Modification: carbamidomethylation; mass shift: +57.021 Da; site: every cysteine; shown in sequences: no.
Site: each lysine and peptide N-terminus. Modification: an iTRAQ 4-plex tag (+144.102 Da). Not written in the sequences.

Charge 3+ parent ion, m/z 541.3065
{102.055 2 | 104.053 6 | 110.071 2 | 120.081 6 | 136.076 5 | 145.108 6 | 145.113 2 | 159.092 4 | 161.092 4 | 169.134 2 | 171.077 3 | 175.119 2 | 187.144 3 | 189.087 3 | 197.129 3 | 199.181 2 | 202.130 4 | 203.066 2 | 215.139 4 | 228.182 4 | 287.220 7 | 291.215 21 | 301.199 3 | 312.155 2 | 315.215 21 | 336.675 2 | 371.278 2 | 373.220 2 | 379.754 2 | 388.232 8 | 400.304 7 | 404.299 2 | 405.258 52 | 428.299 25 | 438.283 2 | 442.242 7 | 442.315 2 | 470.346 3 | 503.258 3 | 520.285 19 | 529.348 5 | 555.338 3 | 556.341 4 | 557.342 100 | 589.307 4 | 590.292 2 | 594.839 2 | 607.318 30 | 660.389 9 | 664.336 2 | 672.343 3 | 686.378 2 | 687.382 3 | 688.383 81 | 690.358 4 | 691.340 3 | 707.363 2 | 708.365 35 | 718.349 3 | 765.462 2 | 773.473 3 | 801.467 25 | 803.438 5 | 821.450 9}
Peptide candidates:
  GIIEMLLTSDNK (confidence 0.99)
Monoisotopic mass: 1620.9000 Da
Precursor mass error: -1.5 ppm
Bonds covered: 11 of 11
Protein: Beta-galactosidase-1-like protein 2 (Glb1l2, Q3UPY5)
Residues: 223-234
Fragment matches: {"102.055": "imm(E)", "104.053": "imm(M)", "145.108": "cleaved tag", "161.092": "int TS-CO", "171.077": "int TS-H2O", "187.144": "int LT-CO", "189.087": "int TS", "197.129": "int LT-H2O", "202.130": "b1", "203.066": "int SD", "215.139": "int LT", "287.220": "a2", "291.215": "y1", "315.215": "b2", "388.232": "y2-NH3", "400.304": "a3", "405.258": "y2", "428.299": "b3", "503.258": "y3-NH3", "520.285": "y3", "529.348": "a4", "557.342": "b4", "589.307": "y4-H2O", "590.292": "y4-NH3", "607.318": "y4", "660.389": "a5", "688.383": "b5", "690.358": "y5-H2O", "691.340": "y5-NH3", "708.365": "y5", "773.473": "a6", "801.467": "b6", "803.438": "y6-H2O", "821.450": "y6"}

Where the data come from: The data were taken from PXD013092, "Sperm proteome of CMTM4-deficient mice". Sample organism: Mus musculus. Experimental condition: material: sperm; itraq mix: Cmtm4 knockout and wild type. Digest: trypsin. Spectrometer: Q Exactive.